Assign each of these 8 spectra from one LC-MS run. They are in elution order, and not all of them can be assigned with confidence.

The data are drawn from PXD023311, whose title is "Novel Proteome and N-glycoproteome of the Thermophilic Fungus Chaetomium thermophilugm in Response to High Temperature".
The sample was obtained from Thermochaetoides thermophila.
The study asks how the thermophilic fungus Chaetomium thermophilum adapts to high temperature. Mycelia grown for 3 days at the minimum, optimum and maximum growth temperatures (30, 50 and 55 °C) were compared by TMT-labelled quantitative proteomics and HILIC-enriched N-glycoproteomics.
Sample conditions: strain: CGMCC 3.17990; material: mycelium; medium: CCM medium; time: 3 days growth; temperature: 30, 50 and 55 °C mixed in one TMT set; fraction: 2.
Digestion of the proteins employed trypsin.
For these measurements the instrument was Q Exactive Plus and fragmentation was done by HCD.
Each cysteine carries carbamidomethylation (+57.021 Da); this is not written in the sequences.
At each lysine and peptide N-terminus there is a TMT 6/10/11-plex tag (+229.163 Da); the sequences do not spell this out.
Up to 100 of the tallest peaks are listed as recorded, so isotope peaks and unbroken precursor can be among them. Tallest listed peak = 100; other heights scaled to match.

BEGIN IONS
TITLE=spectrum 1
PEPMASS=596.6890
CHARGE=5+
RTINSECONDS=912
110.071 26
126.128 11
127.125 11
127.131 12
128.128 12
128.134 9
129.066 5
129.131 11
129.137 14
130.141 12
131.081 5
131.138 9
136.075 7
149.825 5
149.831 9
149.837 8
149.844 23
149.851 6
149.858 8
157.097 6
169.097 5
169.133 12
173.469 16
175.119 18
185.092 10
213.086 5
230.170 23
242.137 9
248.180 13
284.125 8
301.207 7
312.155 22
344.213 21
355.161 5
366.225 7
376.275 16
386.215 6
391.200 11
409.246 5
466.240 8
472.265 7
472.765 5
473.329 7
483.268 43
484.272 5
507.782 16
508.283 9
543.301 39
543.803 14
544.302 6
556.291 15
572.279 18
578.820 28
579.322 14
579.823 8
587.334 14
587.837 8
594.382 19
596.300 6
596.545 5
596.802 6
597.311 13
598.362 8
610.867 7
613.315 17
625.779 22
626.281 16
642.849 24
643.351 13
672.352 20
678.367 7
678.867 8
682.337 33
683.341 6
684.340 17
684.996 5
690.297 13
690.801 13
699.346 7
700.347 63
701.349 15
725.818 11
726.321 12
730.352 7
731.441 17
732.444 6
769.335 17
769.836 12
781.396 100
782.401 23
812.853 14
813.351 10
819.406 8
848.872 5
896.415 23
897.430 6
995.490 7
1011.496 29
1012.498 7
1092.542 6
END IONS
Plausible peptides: {"APPVHPDAAAQASSAEGGQGAQSAGPNER plus a sodium ion in place of a proton (+21.982 Da), site not determined": "90%"}
Measured neutral mass: 2978.409 Da
Matched peaks: b9 2+ at 543.30; b10 2+ at 578.82; H immonium at 110.07; b11 2+ at 642.85; cleaved tag at 230.17; b4 at 594.38; y1 at 175.12; y5 at 572.28; y16 2+ at 769.34; b5 at 731.44; b8 2+ at 507.78; b9 2+ M+1 at 543.80; b10 2+ M+1 at 579.32; y17 2+ at 812.85; tag reporter at 129.14; b11 2+ M+1 at 643.35; y14 2+ at 690.30; y14 2+ M+1 at 690.80; y16 2+ M+1 at 769.84; tag reporter at 130.14; tag reporter at 128.13; tag reporter at 127.13; y15 2+ M+1 at 726.32; tag reporter at 126.13; tag reporter at 129.13; y15 2+ at 725.82; tag reporter at 127.13; y17 2+ M+1 at 813.35; tag reporter at 131.14; tag reporter at 128.13; b8 2+ M+1 at 508.28; b12 2+ M+1 at 678.87; b10 2+ M+2 at 579.82; internal PDA at 284.13; b12 2+ at 678.37; y7 at 730.35; b1 at 301.21; b5 2+ at 366.23; b7 2+ at 472.27; b9 2+ M+2 at 544.30; b5 M+1 at 732.44; b7 2+ M+1 at 472.77; internal PDAA at 355.16

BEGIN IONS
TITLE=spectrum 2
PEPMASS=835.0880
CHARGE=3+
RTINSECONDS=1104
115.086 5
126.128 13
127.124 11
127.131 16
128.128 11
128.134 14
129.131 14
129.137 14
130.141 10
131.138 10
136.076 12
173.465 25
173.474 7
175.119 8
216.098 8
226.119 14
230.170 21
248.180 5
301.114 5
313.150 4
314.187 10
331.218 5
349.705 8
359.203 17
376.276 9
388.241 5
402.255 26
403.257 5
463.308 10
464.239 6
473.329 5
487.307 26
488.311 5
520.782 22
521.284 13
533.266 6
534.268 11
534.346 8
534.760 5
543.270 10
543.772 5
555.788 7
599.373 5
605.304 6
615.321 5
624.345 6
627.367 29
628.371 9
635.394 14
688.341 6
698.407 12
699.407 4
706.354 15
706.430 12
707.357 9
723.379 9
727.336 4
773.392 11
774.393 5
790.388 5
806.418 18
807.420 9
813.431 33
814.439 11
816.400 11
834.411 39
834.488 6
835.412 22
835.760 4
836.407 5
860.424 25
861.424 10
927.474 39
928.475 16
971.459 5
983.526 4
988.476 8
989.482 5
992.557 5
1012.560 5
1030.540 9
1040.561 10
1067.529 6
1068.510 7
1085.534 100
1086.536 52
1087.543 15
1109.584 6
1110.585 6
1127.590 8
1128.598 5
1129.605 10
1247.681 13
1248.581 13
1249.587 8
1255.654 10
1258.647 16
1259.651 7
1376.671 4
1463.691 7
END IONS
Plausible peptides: {"TAPQADNLSQYPQSGTQQPSR": "99%"}
Monoisotopic mass: 2502.2302 Da; Backbone bonds with an ion: 16 of 20; Measured neutral mass: 2502.242 Da
Matched peaks: y10 at 1085.53; y10 M+1 at 1086.54; b7 at 927.47; b6 at 813.43; b4 at 627.37; b2 at 402.26; y8 at 860.42; cleaved tag at 230.17; y3 at 359.20; tag reporter at 127.13; b7 M+1 at 928.48; y10 M+2 at 1087.54; tag reporter at 129.13; tag reporter at 128.13; internal PQ at 226.12; tag reporter at 129.14; tag reporter at 126.13; b5 at 698.41; Y immonium at 136.08; tag reporter at 128.13; tag reporter at 127.12; y7 at 773.39; b6 M+1 at 814.44; y10-H2O 2+ at 534.27; b8 at 1040.56; b10 at 1255.65; y8 M+1 at 861.42; tag reporter at 130.14; y10 2+ at 543.27; tag reporter at 131.14; b4 M+1 at 628.37; y9 at 988.48; y1 at 175.12; b9 at 1127.59; internal SQ at 216.10; y10-NH3 at 1068.51; y13 at 1463.69; b9-H2O at 1109.58; b9-H2O M+1 at 1110.59; y10-H2O at 1067.53; b1 at 331.22; y9-NH3 at 971.46; b2 M+1 at 403.26; y9 M+1 at 989.48; y5 at 615.32; a4 at 599.37; y10 2+ M+1 at 543.77; b9 M+1 at 1128.60; y10-NH3 2+ at 534.76; y7 M+1 at 774.39; internal ADN at 301.11; a8 at 1012.56; internal PQS at 313.15; b5 M+1 at 699.41

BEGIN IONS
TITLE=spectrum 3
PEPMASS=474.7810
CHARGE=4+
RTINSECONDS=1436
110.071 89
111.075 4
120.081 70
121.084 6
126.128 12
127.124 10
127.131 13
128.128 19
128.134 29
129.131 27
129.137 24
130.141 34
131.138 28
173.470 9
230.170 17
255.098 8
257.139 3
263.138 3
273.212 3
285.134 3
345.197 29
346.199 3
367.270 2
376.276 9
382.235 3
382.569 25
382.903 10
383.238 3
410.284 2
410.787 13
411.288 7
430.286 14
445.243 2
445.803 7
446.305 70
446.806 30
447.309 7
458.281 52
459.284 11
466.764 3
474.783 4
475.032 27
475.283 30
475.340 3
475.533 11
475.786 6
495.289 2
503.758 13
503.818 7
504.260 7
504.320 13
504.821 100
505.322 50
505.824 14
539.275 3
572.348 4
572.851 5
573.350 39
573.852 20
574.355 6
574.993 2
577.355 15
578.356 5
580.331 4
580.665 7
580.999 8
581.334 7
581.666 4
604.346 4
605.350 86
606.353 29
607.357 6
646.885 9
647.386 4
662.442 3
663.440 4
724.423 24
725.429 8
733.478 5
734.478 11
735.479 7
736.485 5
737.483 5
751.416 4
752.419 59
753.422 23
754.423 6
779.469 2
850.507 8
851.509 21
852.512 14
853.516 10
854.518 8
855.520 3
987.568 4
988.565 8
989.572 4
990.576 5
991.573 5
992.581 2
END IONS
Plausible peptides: {"DIFFHN[Deamidated]ASKK picked at isotope +1": "90%"}
Monoisotopic mass: 1894.0921 Da; Backbone bonds with an ion: 9 of 9; Measured neutral mass: 1895.095 Da (M+1 peak)
Matched peaks: H immonium at 110.07; b3 at 605.35; F immonium at 120.08; y4 2+ at 446.31; b4 at 752.42; b2 at 458.28; tag reporter at 130.14; y4 2+ M+1 at 446.81; tag reporter at 128.13; b1 at 345.20; b3 M+1 at 606.35; tag reporter at 131.14; tag reporter at 129.13; tag reporter at 129.14; a4 at 724.42; b4 M+1 at 753.42; tag reporter at 128.13; cleaved tag at 230.17; a3 at 577.36; a2 at 430.29; y3 2+ at 410.79; tag reporter at 127.13; y5 2+ M+1 at 504.32; tag reporter at 126.13; b2 M+1 at 459.28; tag reporter at 127.12; y1 at 376.28; a4 M+1 at 725.43; y5 2+ at 503.82; y4 2+ M+2 at 447.31; y3 2+ M+1 at 411.29; b3 M+2 at 607.36; F immonium M+1 at 121.08; b4 M+2 at 754.42; y6 2+ M+1 at 572.85; a3 M+1 at 578.36; H immonium M+1 at 111.08; y6 2+ at 572.35; b9-H2O 2+ at 751.42; b1 M+1 at 346.20; internal FH at 285.13; internal FH-CO at 257.14; b5 2+ at 445.24; y2 2+ at 367.27

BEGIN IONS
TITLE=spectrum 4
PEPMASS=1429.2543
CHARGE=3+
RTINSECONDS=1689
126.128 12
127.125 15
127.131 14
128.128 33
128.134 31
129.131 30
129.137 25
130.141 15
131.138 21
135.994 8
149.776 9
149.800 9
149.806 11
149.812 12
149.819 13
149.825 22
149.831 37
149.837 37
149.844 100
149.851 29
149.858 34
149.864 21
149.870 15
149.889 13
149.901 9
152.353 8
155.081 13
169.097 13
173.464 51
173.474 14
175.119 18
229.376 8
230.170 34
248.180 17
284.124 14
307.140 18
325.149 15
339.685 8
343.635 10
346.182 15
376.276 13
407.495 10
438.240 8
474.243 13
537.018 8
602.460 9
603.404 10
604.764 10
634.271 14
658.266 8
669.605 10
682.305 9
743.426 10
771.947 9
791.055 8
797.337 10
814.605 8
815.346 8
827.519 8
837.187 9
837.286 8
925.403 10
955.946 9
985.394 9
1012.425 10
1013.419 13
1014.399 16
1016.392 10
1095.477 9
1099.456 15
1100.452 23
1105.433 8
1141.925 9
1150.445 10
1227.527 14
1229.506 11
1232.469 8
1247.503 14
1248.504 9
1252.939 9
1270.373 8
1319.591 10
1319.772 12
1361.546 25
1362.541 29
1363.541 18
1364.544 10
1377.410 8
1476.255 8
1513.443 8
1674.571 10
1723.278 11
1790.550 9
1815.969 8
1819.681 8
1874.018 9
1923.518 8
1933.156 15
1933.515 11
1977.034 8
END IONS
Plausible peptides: {"ECYCGNSFNPGSTLVAPGECSMTCM[Oxidation]GASSQYCGAGNR picked at isotope +3": "45%", "ECYCGNSFNPGSTLVAPGECSM[Oxidation]TCMGASSQYCGAGNR picked at isotope +3": "40%"}
The site of the modification is ambiguous.
Measured neutral mass: 4284.741 Da (M+3 peak)
Matched peaks (top candidate): cleaved tag at 230.17; tag reporter at 128.13; tag reporter at 128.13; tag reporter at 129.13; b9 M+1 at 1362.54; b9 at 1361.55; tag reporter at 129.14; b7 at 1100.45; tag reporter at 131.14; y1 at 175.12; b9 M+2 at 1363.54; y3 at 346.18; y10 at 1099.46; tag reporter at 130.14; tag reporter at 127.13; tag reporter at 127.13; b8 at 1247.50; y12 at 1227.53; y6 at 634.27; y5 at 474.24; b6 at 1013.42; tag reporter at 126.13; b8-H2O at 1229.51; y9 at 1012.43; y7 at 797.34; y8 at 925.40; b9 M+3 at 1364.54; b8 M+1 at 1248.50; b3 at 682.31

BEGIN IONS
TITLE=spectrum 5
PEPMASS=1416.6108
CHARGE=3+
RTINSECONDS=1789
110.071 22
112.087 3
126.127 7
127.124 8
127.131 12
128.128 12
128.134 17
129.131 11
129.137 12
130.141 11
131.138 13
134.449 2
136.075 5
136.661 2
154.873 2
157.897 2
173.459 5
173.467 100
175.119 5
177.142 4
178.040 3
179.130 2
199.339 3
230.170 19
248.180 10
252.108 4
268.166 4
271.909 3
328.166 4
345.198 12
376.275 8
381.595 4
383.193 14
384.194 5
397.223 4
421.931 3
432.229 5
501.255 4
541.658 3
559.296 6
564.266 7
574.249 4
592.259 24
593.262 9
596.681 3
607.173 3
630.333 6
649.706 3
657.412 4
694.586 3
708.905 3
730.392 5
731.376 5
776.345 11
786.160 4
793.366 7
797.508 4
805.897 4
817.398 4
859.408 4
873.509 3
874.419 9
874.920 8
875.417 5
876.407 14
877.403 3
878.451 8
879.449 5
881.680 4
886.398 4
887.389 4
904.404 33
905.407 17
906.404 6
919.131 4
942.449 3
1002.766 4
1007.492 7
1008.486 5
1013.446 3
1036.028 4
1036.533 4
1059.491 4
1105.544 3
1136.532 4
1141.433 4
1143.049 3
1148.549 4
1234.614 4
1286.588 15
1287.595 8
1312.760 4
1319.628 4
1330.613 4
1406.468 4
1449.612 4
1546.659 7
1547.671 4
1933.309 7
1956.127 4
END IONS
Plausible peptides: {"DSCPSQPGLDPIHNYM[Oxidation]DYSYDSCYEEFTAGQQAR picked at isotope +1": "90%"}
Monoisotopic mass: 4245.7829 Da; Backbone bonds with an ion: 16 of 33; Measured neutral mass: 4246.811 Da (M+1 peak)
Matched peaks: b6 at 904.40; b3 at 592.26; H immonium at 110.07; cleaved tag at 230.17; b6 M+1 at 905.41; tag reporter at 128.13; b10 at 1286.59; internal PGLD at 383.19; a6 at 876.41; tag reporter at 131.14; tag reporter at 128.13; tag reporter at 129.14; b1 at 345.20; tag reporter at 127.13; tag reporter at 129.13; tag reporter at 130.14; b5 at 776.35; b3 M+1 at 593.26; b14 2+ at 874.42; y8 at 878.45; tag reporter at 127.12; b14 2+ M+1 at 874.92; b10 M+1 at 1287.60; y9 at 1007.49; a3 at 564.27; y13 at 1546.66; tag reporter at 126.13; y6 at 630.33; y5 at 559.30; b6 M+2 at 906.40; y1 at 175.12; y8 M+1 at 879.45; y7 at 731.38; Y immonium at 136.08; b14 2+ M+2 at 875.42; b2 at 432.23; internal PGLD M+1 at 384.19; b13 2+ at 817.40; y13 M+1 at 1547.67; b6-H2O at 886.40; b3-H2O at 574.25; y10 at 1136.53; internal PGL at 268.17; a6 M+1 at 877.40; R-NH3 immonium at 112.09

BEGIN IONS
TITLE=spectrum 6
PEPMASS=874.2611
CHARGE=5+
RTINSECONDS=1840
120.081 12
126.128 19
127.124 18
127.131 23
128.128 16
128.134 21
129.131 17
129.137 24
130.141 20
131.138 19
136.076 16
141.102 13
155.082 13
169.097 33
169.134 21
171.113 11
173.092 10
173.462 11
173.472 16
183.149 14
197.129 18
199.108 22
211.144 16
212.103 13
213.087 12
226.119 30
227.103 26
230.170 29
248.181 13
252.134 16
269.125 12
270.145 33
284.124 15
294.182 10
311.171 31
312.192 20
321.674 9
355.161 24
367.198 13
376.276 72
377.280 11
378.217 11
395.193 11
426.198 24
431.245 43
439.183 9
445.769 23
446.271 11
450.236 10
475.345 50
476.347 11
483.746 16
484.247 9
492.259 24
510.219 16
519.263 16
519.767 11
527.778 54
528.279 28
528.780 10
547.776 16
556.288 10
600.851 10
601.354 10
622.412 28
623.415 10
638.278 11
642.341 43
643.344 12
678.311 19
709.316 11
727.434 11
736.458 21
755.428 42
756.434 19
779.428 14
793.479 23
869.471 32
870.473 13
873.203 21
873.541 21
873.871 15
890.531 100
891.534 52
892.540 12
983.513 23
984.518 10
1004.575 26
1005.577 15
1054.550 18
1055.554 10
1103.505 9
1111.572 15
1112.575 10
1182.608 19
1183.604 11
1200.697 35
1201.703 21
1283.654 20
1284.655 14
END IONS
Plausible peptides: {"SNPNLNNAGATPAPEPDAPQEAPTPATPITPVNPGNFVK picked at isotope +3": "90%"}
Monoisotopic mass: 4363.2490 Da; Backbone bonds with an ion: 17 of 38; Measured neutral mass: 4366.269 Da (M+3 peak)
Matched peaks: y6 at 890.53; y1 at 376.28; y6 M+1 at 891.53; y2 at 475.35; b4 at 642.34; b2 at 431.25; b5 at 755.43; y9 at 1200.70; internal ATP at 270.15; internal PA at 169.10; b6 at 869.47; internal PVN at 311.17; internal PQ at 226.12; cleaved tag at 230.17; y3 at 622.41; y7 at 1004.58; internal PE at 227.10; internal APQE at 426.20; tag reporter at 129.14; internal PQE at 355.16; y6 2+ at 445.77; b7 at 983.51; tag reporter at 127.13; y5 at 793.48; internal TP at 199.11; y9 M+1 at 1201.70; y4 at 736.46; tag reporter at 128.13; internal PV-CO at 169.13; tag reporter at 130.14; b11 at 1283.65; internal TPI at 312.19; b10 at 1182.61; b5 M+1 at 756.43; tag reporter at 126.13; tag reporter at 131.14; tag reporter at 127.12; b8 at 1054.55; internal PV at 197.13; tag reporter at 129.13; internal PEPDA at 510.22; tag reporter at 128.13; internal ATP-H2O at 252.13; internal PI at 211.14; b9 at 1111.57; internal PDA at 284.12; y7 M+1 at 1005.58; internal PI-CO at 183.15; b11 M+1 at 1284.66; internal TPAP at 367.20; internal PA-CO at 141.10; b6 M+1 at 870.47; internal NP at 212.10; internal PG at 155.08; b4 M+1 at 643.34; F immonium at 120.08; internal NPG at 269.13; y6 M+2 at 892.54; internal PD at 213.09; internal TP-CO at 171.11; y1 M+1 at 377.28; a5 at 727.43; y2 M+1 at 476.35; internal PDAPQE at 638.28; y6 2+ M+1 at 446.27; internal PAPE at 395.19; b10 M+1 at 1183.60; internal AT at 173.09; y9 2+ at 600.85; b9 M+1 at 1112.58; b8 M+1 at 1055.55; b7 M+1 at 984.52; y9 2+ M+1 at 601.35; internal TPI-H2O at 294.18; y3 M+1 at 623.42; internal PEPD at 439.18

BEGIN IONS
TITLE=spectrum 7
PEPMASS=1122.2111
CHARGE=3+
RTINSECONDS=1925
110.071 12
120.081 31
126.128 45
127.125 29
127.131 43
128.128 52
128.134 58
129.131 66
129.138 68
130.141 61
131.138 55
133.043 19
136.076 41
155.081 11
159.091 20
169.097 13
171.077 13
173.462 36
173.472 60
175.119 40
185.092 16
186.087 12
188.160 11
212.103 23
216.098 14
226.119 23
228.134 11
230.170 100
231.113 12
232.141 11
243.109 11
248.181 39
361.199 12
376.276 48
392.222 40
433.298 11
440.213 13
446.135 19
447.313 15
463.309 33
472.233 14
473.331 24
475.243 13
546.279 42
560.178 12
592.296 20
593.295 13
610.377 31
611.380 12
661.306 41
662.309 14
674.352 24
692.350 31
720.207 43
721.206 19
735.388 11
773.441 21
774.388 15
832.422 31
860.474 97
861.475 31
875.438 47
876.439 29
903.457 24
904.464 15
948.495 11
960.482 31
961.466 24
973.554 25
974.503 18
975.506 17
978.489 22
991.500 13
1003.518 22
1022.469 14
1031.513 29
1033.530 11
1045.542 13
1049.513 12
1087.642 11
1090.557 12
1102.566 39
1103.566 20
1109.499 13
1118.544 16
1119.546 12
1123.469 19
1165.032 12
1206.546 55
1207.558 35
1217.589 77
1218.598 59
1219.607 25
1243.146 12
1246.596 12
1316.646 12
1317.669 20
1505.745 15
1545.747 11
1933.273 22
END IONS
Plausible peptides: {"QMGGAGTAGASGASADADGQSNADLISYFSK picked at isotope +1": "80%", "QMGGAGTAGASGASADADGQSN[Deamidated]ADLISYFSK": "5%", "another sequence or form": "15%"}
Deamidation and a 13C precursor both add about 1 Da.
Measured neutral mass: 3363.611 Da (M+1 peak)
Matched peaks (top candidate): cleaved tag at 230.17; y5 at 860.47; tag reporter at 129.14; tag reporter at 129.13; tag reporter at 130.14; tag reporter at 128.13; tag reporter at 131.14; tag reporter at 128.13; y1 at 376.28; tag reporter at 126.13; tag reporter at 127.13; Y immonium at 136.08; y2 at 463.31; b9 at 960.48; F immonium at 120.08; b7 at 832.42; y5 M+1 at 861.48; y3 at 610.38; tag reporter at 127.13; b10 at 1031.51; y6 at 973.55; b5 at 674.35; b8 at 903.46; a10 at 1003.52; y4 at 773.44; b11 at 1118.54; b8 M+1 at 904.46; internal GAS at 216.10; internal GGA at 186.09; a11 at 1090.56; b11 M+1 at 1119.55; b13 at 1246.60; y3 M+1 at 611.38; internal GGAG at 243.11

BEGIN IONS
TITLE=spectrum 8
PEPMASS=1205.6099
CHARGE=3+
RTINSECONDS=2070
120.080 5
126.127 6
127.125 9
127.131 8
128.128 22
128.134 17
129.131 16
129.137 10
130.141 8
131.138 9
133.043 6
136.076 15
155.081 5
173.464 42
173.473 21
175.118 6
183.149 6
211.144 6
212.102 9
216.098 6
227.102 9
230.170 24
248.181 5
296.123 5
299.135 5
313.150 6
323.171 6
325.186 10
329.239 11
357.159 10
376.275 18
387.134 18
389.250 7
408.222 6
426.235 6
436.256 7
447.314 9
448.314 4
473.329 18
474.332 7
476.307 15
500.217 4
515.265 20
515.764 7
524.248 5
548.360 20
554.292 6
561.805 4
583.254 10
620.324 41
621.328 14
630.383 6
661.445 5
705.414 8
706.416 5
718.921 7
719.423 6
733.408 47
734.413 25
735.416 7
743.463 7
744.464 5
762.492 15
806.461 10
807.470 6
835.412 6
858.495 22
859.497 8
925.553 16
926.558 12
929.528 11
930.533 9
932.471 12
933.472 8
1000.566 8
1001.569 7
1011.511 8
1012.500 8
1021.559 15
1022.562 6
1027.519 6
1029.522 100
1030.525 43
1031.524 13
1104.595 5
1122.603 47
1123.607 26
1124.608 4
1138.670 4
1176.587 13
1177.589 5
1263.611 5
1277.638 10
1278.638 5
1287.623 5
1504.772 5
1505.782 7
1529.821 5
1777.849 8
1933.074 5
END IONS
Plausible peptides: {"VFPGIDYTPLNTQYPECLTFPPSQNN[Deamidated]ITR picked at isotope +2": "50%", "VFPGIDYTPLNTQYPECLTFPPSQN[Deamidated]NITR picked at isotope +2": "15%", "VFPGIDYTPLNTQYPECLTFPPSQNNITR picked at isotope +3": "15%", "VFPGIDYTPLNTQYPECLTFPPSQ[Deamidated]NNITR picked at isotope +2": "5%"}
Deamidation and a 13C precursor both add about 1 Da.
Measured neutral mass: 3613.808 Da (M+2 peak)
Matched peaks (top candidate): b8 at 1122.60; b8 M+1 at 1123.61; cleaved tag at 230.17; tag reporter at 128.13; b6 at 858.50; tag reporter at 128.13; tag reporter at 129.13; Y immonium at 136.08; b2 at 476.31; b7 at 1021.56; b1 at 329.24; tag reporter at 129.14; tag reporter at 127.13; tag reporter at 131.14; tag reporter at 130.14; b6 M+1 at 859.50; tag reporter at 127.13; b5 at 743.46; y3 at 389.25; C(cam) immonium at 133.04; tag reporter at 126.13; b4 at 630.38; y9 at 1027.52; b7 M+1 at 1022.56; y1 at 175.12; b12-H2O at 1529.82; b8-H2O at 1104.60; F immonium at 120.08; b5 M+1 at 744.46; y22-H2O 2+ at 1287.62; b8 M+2 at 1124.61